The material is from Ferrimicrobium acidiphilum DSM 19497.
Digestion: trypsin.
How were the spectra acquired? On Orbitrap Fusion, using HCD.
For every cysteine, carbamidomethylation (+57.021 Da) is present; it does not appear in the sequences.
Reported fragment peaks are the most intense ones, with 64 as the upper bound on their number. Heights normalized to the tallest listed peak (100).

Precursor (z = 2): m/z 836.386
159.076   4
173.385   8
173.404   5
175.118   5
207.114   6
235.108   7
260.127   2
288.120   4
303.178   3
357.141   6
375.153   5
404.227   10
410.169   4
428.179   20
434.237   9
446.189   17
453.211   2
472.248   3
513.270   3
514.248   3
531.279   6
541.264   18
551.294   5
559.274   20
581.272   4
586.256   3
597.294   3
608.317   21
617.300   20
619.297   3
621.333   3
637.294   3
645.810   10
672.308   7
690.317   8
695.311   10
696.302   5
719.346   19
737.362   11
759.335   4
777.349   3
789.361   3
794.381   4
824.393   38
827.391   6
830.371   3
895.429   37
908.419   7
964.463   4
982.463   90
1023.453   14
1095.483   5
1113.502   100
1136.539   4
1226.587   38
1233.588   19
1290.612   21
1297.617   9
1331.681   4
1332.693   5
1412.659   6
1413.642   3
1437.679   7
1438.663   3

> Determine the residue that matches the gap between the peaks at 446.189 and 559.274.
The interval measures 113.085 and matches leucine or isoleucine (L/I), residue mass 113.084.

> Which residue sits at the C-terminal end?
That is arginine (R).

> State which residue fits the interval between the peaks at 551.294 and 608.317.
Observed 57.023, residue mass 57.021, matched to glycine (G).

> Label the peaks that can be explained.
175.118  y1 +R
303.178  y2 +Q
404.227  y3 +T
551.294  y4 +F
608.317  y5 +G
737.362  y6 +Q[Deamidated]
824.393  y7 +S
895.429  y8 +A
982.463  y9 +S
1113.502  y10 +M
1226.587  y11 +L
1297.617  y12 +A
1412.659  y13 +D
159.076  b2 +SA
260.127  b3 +T
375.153  b4 +D
446.189  b5 +A
559.274  b6 +L
690.317  b7 +M
777.349  b8 +S
719.346  y6-H2O
964.463  y9-H2O
1095.483  y10-H2O
357.141  b4-H2O
428.179  b5-H2O
541.264  b6-H2O
672.308  b7-H2O
759.335  b8-H2O
830.371  b9-H2O
531.279  a6
827.391  p-H2O^2+
288.120  internal ATD

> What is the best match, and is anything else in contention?
SATDALMSASQ[Deamidated]GFTQR
Assignment confidence: 99%
Other possibilities: none

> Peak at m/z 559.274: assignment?
m/z 559.274 = b6; the first 6 residues (SATDAL), charge 1+.